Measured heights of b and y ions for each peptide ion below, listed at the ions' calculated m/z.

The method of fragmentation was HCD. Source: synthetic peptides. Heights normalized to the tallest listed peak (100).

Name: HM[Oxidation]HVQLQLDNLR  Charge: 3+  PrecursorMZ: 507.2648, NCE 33
175.119:38 y(1)+, 211.584:5 b(3)++, 261.118:8 b(4)++, 285.102:18 b(2)+, 288.203:7 y(2)+, 325.147:85 b(5)++, 381.689:15 b(6)++, 402.246:54 y(3)+
422.160:24 b(3)+, 445.719:10 b(7)++, 517.273:61 y(4)+, 521.229:43 b(4)+, 618.346:7 y(10)++, 630.357:100 y(5)+, 649.287:25 b(5)+, 758.416:70 y(6)+
762.372:14 b(6)+, 871.500:52 y(7)+, 999.558:13 y(8)+

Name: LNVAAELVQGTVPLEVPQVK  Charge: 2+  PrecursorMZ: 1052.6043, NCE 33
147.113:4 y(1)+, 228.134:25 b(2)+, 246.181:7 y(2)+, 327.203:14 b(3)+, 374.240:3 y(3)+, 398.240:7 b(4)+, 469.277:5 b(5)+, 471.293:100 y(4)+
570.361:16 y(5)+, 598.320:17 b(6)+, 699.404:6 y(6)+, 711.404:14 b(7)+, 810.472:6 b(8)+, 812.488:1 y(7)+, 909.540:41 y(8)+, 938.531:1 b(9)+
995.552:2 b(10)+, 1008.609:6 y(9)+, 1109.656:4 y(10)+, 1166.678:20 y(11)+, 1294.737:8 y(12)+, 1393.805:10 y(13)+, 1506.889:4 y(14)+, 1635.932:2 y(15)+
1706.969:1 y(16)+

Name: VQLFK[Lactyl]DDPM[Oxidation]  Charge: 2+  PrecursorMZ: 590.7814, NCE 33
166.053:22 y(1)+, 228.134:47 b(2)+, 263.106:100 y(2)+, 341.218:19 b(3)+, 344.705:2 b(5)++, 347.142:2 y(5)++, 378.133:9 y(3)+, 488.287:3 b(4)+
688.403:1 b(5)+, 693.276:2 y(5)+, 840.344:2 y(6)+, 918.457:2 b(7)+

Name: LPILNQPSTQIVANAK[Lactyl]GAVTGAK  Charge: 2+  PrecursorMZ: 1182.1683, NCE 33
147.113:6 y(1)+, 211.144:52 b(2)+, 275.171:13 y(3)+, 324.228:71 b(3)+, 376.219:37 y(4)+, 437.312:22 b(4)+, 475.287:17 y(5)+, 546.325:11 y(6)+
551.355:31 b(5)+, 603.346:41 y(7)+, 679.414:51 b(6)+, 803.462:23 y(8)+, 842.965:9 y(17)++, 863.499:4 b(8)+, 874.499:16 y(9)+, 988.542:36 y(10)+
1059.579:53 y(11)+, 1092.605:9 b(10)+, 1125.626:5 y(22)++, 1158.648:37 y(12)+, 1271.732:17 y(13)+, 1304.757:5 b(12)+, 1399.790:11 y(14)+, 1500.838:12 y(15)+
1587.870:8 y(16)+, 1684.923:100 y(17)+, 1927.024:8 y(19)+

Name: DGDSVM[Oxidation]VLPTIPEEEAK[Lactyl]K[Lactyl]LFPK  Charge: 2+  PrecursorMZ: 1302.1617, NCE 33
147.113:18 y(1)+, 173.056:3 b(2)+, 244.166:22 y(2)+, 288.083:10 b(3)+, 375.115:9 b(4)+, 391.234:11 y(3)+, 474.183:15 b(5)+, 504.318:4 y(4)+
621.218:42 b(6)+, 704.434:24 y(5)+, 720.287:40 b(7)+, 833.371:17 b(8)+, 904.550:9 y(6)+, 975.587:8 y(7)+, 1050.506:4 b(18)++, 1104.630:5 y(8)+
1144.555:6 b(11)+, 1233.672:4 y(9)+, 1362.715:9 y(10)+, 1459.768:90 y(11)+, 1572.852:10 y(12)+, 1673.900:4 y(13)+, 1770.952:100 y(14)+, 1884.036:17 y(15)+
1899.889:3 b(17)+